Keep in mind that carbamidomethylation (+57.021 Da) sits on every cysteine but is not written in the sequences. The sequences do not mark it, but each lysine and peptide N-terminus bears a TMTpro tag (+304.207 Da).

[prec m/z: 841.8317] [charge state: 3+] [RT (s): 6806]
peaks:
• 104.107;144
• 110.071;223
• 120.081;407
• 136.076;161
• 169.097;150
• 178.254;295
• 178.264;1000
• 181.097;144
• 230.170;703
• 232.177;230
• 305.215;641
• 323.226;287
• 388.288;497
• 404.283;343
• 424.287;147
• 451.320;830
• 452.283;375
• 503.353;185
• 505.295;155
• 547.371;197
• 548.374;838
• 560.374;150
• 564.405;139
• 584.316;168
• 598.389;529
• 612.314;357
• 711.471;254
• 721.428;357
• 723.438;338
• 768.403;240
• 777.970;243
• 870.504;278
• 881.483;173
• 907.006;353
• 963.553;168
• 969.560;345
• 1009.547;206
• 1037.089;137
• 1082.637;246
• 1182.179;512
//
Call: FCVGLQKIEEIFK
Posterior probability: 99%
Runners-up: nothing close
Chemical formula: C99[13C]21H194N20[15N]6O29S | Monoisotopic mass: 2522.4752 Da | Explained intensity: 47% | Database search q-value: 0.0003 | Protein match: Creatine kinase M-type (Ckm, P07310) | Residues: 253-265
Fragment matches: y1 at 451.320, tag ion at 305.215, y2 at 598.389, immonium F at 120.081, b1 at 452.283, b2 at 612.314, b7++ at 721.428, b10++ at 907.006, y5 at 969.560, y3 at 711.471, y6 at 1082.637, b8++ at 777.970, b4 at 768.403, b6 at 1009.547, b5 at 881.483, a2 at 584.316, b11++ at 963.553, a1 at 424.287, b12++ at 1037.089

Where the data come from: Taxon: Mus musculus. Conditions of this sample: material: heart. The peptides come from proteins digested with trypsin. Note that the data were acquired on Orbitrap Fusion Lumos with HCD fragmentation.